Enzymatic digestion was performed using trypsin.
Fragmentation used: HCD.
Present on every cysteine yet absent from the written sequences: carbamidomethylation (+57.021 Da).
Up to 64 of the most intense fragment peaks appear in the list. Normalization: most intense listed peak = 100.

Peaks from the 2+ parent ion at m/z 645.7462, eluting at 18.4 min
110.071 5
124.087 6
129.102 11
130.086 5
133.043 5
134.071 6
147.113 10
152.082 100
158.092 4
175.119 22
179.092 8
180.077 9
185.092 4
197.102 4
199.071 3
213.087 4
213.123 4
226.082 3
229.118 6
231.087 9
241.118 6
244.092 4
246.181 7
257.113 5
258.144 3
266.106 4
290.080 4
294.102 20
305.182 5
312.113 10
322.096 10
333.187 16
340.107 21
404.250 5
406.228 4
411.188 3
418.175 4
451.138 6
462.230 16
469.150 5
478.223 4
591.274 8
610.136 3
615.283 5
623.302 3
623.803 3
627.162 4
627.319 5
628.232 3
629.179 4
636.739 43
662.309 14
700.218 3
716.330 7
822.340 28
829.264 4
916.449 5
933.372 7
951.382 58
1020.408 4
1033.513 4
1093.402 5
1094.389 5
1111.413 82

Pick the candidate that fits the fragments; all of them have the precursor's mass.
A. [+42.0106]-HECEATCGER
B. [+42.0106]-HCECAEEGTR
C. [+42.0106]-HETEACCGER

Choice B, [+42.0106]-HCECAEEGTR. Matched b and y ion counts: 5 for A, 14 for B and 3 for C.

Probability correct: 99%
Fragment matches:
- Imm-H, 110.071
- Imm-C(cam), 133.043
- a1, 152.082
- y1-NH3, 158.092
- y1, 175.119
- b1, 180.077
- int CE, 290.080
- a2, 312.113
- b2-H2O, 322.096
- y3, 333.187
- b2, 340.107
- b3-H2O, 451.138
- y4, 462.230
- b3, 469.150
- y5, 591.274
- b4, 629.179
- precursor-H2O++, 636.739
- y6, 662.309
- b5, 700.218
- y7, 822.340
- b6, 829.264
- y8-H2O, 933.372
- y8, 951.382
- y9-H2O, 1093.402
- y9-NH3, 1094.389
- y9, 1111.413